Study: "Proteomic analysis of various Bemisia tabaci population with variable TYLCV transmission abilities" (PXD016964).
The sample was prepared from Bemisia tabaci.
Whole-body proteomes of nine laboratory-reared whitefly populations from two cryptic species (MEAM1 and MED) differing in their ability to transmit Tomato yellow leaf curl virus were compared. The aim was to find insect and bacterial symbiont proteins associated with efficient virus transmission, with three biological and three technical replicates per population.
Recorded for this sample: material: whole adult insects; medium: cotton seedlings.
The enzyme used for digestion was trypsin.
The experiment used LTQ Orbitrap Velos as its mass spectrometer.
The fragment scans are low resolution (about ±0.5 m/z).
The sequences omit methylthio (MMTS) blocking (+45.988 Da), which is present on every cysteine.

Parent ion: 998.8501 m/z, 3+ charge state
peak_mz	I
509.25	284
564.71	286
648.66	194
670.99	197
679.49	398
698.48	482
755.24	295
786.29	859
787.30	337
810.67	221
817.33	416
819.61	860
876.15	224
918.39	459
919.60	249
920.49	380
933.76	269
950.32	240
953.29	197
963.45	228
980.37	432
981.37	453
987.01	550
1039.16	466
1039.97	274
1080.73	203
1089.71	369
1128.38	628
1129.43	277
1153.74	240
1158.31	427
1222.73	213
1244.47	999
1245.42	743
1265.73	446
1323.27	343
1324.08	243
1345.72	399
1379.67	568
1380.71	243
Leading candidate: HVIDSHTQPIPAVLEIPSKDHPYDASK
Confidence in the match: firm
Mods: none; Chemical formula: C134H208N36O42; Precursor mass error: +1.3 ppm; Intensity explained: 69%; Cleavages seen: 16 of 26; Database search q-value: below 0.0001; Protein: V-type proton ATPase subunit F (BEMITA_LOCUS14194, A0A9P0AJS5); Position in protein: 80-106; Taxon: Bemisia tabaci; Measured neutral mass: 2993.528 Da
Interpreted peaks: y(7) = 817.33; y(11) = 1244.47; y(12)++ = 679.49; y(17)++ = 933.76; y(19)++ = 1039.16; y(21)++ = 1153.74; y(23)++ = 1265.73; y(24)++ = 1323.27; y(25)++ = 1379.67; y(25)+++ = 920.49; y(26)+++ = 953.29; b(8) = 918.39; b(10) = 1128.38; b(10)++ = 564.71; b(12)++ = 648.66; b(13)++ = 698.48; b(14)++ = 755.24; b(15)++ = 819.61; b(16)++ = 876.15; b(20)++ = 1089.71; b(21)++ = 1158.31; b(24)++ = 1345.72; b(26)+++ = 950.32; b(20)-H2O++ = 1080.73; b(10) 13C = 1129.43; y(11) 13C = 1245.42